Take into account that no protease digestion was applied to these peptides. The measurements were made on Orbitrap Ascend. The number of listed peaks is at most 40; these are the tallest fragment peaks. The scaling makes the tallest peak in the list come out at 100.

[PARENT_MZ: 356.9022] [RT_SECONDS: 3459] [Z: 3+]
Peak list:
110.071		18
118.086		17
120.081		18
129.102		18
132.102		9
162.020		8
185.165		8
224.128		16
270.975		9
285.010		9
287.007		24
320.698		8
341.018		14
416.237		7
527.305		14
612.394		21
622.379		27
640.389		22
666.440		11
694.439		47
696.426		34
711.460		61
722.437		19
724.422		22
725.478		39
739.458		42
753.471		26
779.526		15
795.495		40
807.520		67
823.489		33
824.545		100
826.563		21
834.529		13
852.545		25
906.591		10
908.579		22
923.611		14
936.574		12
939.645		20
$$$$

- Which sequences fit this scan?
  QRNKLIVVV 99%

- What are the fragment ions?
  118.086  y1
320.698  b5++
527.305  b4
612.394  a5
622.379  b5-H2O
640.389  b5
725.478  a6
753.471  b6
824.545  a7
834.529  b7-H2O
852.545  b7
923.611  y8-NH3